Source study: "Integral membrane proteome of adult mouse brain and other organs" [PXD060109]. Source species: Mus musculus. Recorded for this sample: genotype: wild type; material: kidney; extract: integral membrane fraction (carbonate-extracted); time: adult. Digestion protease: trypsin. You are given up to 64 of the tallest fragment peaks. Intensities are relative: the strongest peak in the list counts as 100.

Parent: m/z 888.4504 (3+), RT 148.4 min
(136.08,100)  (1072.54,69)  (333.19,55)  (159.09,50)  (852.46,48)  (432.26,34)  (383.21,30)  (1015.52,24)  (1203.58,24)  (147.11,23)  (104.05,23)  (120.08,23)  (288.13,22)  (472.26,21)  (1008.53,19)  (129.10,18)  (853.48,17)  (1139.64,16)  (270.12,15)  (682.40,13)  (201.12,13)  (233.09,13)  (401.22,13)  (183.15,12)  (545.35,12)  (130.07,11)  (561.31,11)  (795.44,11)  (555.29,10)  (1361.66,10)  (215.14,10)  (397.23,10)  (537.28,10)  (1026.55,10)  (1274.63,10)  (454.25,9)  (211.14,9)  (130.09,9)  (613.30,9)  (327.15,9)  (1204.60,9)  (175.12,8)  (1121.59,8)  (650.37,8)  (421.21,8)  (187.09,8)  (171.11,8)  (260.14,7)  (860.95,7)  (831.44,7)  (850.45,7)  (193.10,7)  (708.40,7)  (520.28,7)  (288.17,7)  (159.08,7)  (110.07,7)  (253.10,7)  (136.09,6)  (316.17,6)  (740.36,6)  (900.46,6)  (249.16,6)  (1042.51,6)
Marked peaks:
Imm-M: 104.05
y1-H2O: 129.10
y1-NH3: 130.09
Imm-Y: 136.08
y1: 147.11
int GT: 159.08
Imm-W: 159.09
int PI-CO: 183.15
int PI: 211.14
int TL: 215.14
a2: 260.14
b2-H2O: 270.12
b2: 288.13
y2-NH3: 316.17
y2: 333.19
b3-H2O: 383.21
b3: 401.22
y3: 432.26
b4-H2O: 454.25
b4: 472.26
y4: 545.35
int PIWGT: 555.29
b6: 682.40
y5: 708.40
y6: 795.44
b7-H2O: 850.45
y7: 852.46
b9-H2O: 1008.53
y8: 1015.52
b9: 1026.55
y9: 1072.54
b10-H2O: 1121.59
b10: 1139.64
y10: 1203.58
y11: 1274.63
y12: 1361.66
Possible peptides:
- WTLAPIWGTLYSAMGYGSYIVWK [0.99]
Calculated mass: 2662.3294 Da
Error: -0.0 ppm
Share of listed intensity explained: 75%
Protein's organism: Mus musculus
Measured neutral mass: 2662.329 Da
Residues the ladder does not order: W1-T2, P5-I6, W7-T9